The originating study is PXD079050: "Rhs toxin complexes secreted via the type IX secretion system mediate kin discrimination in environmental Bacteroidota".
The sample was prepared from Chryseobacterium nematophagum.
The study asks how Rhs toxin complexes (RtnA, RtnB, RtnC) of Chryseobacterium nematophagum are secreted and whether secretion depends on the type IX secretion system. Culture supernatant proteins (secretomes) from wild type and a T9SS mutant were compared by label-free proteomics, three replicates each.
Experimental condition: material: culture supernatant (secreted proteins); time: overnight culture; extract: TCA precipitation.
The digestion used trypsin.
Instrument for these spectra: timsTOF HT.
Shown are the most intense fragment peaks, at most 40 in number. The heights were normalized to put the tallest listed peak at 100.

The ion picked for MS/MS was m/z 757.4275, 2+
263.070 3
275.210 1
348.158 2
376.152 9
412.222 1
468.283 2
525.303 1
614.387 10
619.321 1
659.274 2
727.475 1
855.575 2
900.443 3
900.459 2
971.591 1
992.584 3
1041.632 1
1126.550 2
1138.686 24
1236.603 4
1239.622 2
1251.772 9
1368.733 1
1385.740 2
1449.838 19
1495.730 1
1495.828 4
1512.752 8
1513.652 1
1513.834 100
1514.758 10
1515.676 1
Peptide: M(ox)DIPADKIPELKK
Confidence: high
PTMs: oxidation on M1
Error: +12.1 ppm
Bond coverage: 8 of 12
What each peak is:
- b2, 263.070
- y2, 275.210
- a3, 348.158
- b3, 376.152
- int PADK, 412.222
- int KIPE, 468.283
- int PADKI, 525.303
- y5, 614.387
- b6, 659.274
- y6, 727.475
- y7, 855.575
- b8, 900.443
- y9, 1041.632
- b10, 1126.550
- y10, 1138.686
- b11, 1239.622
- y11, 1251.772
- prec, 1513.834